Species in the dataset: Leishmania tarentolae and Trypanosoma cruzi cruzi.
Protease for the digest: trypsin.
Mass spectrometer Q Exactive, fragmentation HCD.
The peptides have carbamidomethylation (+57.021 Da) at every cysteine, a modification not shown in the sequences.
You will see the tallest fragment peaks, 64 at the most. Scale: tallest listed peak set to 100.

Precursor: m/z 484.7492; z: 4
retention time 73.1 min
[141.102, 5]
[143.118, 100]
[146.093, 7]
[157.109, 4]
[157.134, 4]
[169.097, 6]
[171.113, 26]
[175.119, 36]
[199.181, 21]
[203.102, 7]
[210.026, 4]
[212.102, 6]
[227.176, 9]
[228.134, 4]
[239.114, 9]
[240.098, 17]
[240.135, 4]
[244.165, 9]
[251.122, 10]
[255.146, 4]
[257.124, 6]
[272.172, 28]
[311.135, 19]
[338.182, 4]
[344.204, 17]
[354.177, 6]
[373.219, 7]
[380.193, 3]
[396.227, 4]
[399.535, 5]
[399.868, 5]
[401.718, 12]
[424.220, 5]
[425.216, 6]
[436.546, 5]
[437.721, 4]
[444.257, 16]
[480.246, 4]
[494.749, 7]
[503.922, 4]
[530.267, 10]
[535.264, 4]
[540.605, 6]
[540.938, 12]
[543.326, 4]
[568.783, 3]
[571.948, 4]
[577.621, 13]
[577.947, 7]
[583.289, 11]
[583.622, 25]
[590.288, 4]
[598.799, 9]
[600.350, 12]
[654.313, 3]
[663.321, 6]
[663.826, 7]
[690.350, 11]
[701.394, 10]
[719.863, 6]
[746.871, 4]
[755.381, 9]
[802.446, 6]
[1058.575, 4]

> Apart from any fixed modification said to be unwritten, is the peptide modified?
No.

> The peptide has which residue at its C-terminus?
R, that is, arginine.

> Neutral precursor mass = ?
Taking the proton mass 1.00728 off the m/z and then multiplying by 4 gives 1934.968 Da.

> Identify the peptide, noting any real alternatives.
AVQQALEHAADDAERRR (prob. 0.99)

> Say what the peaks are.
143.118 [a2]; 157.109 [y1-18]; 171.113 [b2]; 175.119 [y1]; 228.134 [VQ internal]; 244.165 [y3^2]; 257.124 [QQ internal]; 344.204 [y5^2]; 380.193 [LEH internal]; 399.535 [y10^3]; 399.868 [y10^3 M+1]; 401.718 [y6^2]; 480.246 [y12^3]; 494.749 [y8^2]; 503.922 [y13^3]; 530.267 [y9^2]; 590.288 [y10-17^2]; 598.799 [y10^2]; 654.313 [y11-18^2]; 663.321 [y11^2]; 663.826 [y11^2 M+1]; 719.863 [y12^2]; 746.871 [y13-17^2]; 755.381 [y13^2]

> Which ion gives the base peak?
At m/z 143.118 the ion is a2, which denotes the first 2 residues (AV), charge 1+, minus CO.

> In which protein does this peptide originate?
Kinteoplast poly(A) polymerase complex 1 subunit (LtaPh_3228700, A0A640KPE5, Leishmania tarentolae), residues 795 to 811.

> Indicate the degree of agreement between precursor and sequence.
Calculated m/z: 484.7490; error: +0.3 ppm.